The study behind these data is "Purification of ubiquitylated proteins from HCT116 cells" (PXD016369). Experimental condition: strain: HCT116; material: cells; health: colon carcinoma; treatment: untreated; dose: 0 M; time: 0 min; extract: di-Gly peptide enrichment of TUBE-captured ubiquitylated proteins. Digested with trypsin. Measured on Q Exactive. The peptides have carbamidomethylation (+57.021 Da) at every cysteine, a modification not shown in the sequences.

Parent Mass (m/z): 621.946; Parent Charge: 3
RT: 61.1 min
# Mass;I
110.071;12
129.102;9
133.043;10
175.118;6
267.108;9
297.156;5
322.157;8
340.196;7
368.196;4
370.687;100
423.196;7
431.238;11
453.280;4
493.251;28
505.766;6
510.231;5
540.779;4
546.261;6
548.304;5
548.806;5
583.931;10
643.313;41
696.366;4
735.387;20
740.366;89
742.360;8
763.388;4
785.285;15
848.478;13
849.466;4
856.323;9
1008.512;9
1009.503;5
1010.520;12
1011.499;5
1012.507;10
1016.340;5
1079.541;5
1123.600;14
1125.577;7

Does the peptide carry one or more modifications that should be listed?
Yes. Modification list: a diglycine remnant of ubiquitin on K11.

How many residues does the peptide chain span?
15 residues in total.

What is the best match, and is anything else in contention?
HEGVSCDACLK[GG]GNFR (almost certain)

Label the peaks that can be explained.
immonium H (110.071), immonium C(cam) (133.043), y1+ (175.118), b2+ (267.108), y5++ (368.196), b4+ (423.196), y4+ (493.251), b5+ (510.231), y5+ (735.387), b7+ (785.285), y6+ (848.478), b8+ (856.323), y7+ (1008.512), b9+ (1016.340), y8+ (1079.541)